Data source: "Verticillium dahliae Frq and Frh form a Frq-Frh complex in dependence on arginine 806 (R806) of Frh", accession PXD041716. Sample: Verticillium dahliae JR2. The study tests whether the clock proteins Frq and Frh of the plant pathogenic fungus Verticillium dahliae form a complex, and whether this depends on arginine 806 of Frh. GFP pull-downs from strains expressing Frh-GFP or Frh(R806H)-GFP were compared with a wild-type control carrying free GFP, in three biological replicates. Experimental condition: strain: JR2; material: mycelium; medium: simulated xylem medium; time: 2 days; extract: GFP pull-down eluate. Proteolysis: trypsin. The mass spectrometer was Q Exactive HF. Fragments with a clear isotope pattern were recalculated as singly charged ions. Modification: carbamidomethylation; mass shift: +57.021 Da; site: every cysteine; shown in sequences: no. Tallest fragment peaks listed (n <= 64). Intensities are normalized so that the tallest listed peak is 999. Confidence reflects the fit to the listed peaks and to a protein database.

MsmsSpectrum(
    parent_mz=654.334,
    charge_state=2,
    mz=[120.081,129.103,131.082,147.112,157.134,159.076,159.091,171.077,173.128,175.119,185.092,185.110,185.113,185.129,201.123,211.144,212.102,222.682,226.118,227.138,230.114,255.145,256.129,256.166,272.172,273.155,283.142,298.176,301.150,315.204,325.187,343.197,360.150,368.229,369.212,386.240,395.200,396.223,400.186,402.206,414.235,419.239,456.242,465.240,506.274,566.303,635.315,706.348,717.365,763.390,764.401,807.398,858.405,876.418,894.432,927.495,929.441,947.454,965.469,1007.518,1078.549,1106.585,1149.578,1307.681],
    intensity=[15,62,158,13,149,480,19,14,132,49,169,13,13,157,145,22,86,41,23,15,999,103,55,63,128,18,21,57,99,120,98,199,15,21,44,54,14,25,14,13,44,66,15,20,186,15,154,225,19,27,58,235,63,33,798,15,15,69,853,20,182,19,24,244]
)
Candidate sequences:
1. SAALASTAESFPR (prob. 0.99)
Modifications: none
Explained intensity: 78%
Cleavages seen: 11 of 12
Neutral mass: 1306.653 Da
Residues whose order the peaks leave open: S1-A2
Peak assignments: 120.081 = F immonium, 131.082 = a2, 157.134 = internal AL-28, 159.076 = b2, 175.119 = y1, 185.129 = internal AL, 212.102 = b3-18, 230.114 = b3, 255.145 = y2-17, 256.166 = internal AAL, 272.172 = y2, 315.204 = a4, 325.187 = b4-18, 343.197 = b4, 386.240 = a5, 395.200 = y7-18^2, 396.223 = b5-18, 414.235 = b5, 419.239 = y3, 506.274 = y4, 635.315 = y5, 706.348 = y6, 807.398 = y7, 876.418 = y8-18, 894.432 = y8, 947.454 = y9-18, 965.469 = y9, 1078.549 = y10